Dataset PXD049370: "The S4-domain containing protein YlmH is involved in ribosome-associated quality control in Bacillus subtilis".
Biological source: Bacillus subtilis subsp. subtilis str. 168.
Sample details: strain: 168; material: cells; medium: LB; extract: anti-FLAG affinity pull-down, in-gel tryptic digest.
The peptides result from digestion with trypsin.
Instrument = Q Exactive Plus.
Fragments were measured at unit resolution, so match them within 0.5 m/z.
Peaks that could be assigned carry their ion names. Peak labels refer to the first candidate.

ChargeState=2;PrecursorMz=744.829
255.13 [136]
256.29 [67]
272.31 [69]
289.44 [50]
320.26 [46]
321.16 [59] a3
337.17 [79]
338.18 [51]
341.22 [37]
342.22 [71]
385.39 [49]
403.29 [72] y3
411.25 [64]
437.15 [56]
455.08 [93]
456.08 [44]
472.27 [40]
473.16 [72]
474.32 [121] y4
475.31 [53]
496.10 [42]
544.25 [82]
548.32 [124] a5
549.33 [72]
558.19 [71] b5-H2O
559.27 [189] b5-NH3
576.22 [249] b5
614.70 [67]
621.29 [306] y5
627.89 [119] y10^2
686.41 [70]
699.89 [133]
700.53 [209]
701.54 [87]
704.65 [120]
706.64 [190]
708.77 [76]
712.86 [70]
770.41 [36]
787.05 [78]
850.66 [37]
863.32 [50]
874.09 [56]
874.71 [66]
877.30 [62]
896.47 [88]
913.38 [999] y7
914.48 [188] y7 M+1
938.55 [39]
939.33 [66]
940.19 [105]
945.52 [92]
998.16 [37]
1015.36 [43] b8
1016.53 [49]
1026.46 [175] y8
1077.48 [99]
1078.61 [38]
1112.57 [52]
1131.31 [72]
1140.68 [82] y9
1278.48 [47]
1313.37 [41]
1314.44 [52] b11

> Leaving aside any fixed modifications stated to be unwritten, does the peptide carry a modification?
Yes; oxidation on M8.

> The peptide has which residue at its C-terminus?
That is arginine (R).

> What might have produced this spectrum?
{"SFNNIYEM(ox)ANNR": "99%"}

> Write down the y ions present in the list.
y3, y4, y5, y7, y8, y9 and y10.

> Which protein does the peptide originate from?
Cryptic catabolic NAD-specific glutamate dehydrogenase GudB (gudB, P50735), residues 390 to 401.

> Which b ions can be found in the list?
b5, b8 and b11.